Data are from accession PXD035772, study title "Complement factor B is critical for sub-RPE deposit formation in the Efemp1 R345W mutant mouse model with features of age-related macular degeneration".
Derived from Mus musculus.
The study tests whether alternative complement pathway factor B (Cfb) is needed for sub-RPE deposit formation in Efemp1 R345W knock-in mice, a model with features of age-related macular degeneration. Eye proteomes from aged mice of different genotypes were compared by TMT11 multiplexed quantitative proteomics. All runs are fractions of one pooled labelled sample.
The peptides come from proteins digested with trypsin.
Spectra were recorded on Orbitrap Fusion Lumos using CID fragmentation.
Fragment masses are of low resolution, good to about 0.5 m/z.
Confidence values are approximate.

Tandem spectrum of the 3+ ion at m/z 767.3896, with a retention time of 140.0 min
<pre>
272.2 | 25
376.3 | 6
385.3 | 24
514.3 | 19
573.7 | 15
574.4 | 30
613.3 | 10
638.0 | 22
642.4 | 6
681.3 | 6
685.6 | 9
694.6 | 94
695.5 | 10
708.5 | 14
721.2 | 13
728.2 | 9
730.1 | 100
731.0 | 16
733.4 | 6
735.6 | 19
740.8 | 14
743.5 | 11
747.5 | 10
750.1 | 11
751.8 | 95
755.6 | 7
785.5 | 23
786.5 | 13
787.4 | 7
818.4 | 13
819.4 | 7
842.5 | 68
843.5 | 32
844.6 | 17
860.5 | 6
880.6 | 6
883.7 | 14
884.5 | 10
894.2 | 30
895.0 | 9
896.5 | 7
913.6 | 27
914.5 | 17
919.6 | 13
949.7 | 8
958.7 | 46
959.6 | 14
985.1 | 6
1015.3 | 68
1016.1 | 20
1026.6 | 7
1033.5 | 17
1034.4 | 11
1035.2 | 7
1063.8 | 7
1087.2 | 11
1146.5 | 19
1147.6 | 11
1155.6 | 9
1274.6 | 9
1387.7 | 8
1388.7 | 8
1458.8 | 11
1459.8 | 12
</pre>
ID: [TMT6plex]-NETDESQIQLAGGDVELPR
Probability correct: 0.99
Molecular formula: C93[13C]4H159N26[15N]O37
Error: -1.1 ppm
Matched intensity: 64%
Bond coverage: 13 of 18
Protein's organism: Mus musculus
Measured neutral mass: 2299.147 Da
Residues whose order the peaks leave open: N1-T3, D4-E5, S6-Q7, G13-D14
Assigned peaks: b11(2+) = 730.1 | b10(2+) = 694.6 | b17(2+) = 1015.3 | y8 = 842.5 | b16(2+) = 958.7 | y8 M+1 = 843.5 | b15(2+) = 894.2 | b3 = 574.4 | y9 = 913.6 | y2 = 272.2 | y3 = 385.3 | y7 = 785.5 | b9(2+) = 638.0 | b8 = 1146.5 | y4 = 514.3 | b7 = 1033.5 | b5 = 818.4 | y7 M+1 = 786.5 | b11 M+1 = 1459.8 | b7 M+1 = 1034.4 | b11 = 1458.8 | b8 M+1 = 1147.6 | y5 = 613.3 | b9 = 1274.6 | b10 M+1 = 1388.7 | b16-H2O(2+) = 949.7 | b10 = 1387.7 | y9-NH3 = 896.5 | y10 = 1026.6 | b5 M+1 = 819.4 | b18(2+) = 1063.8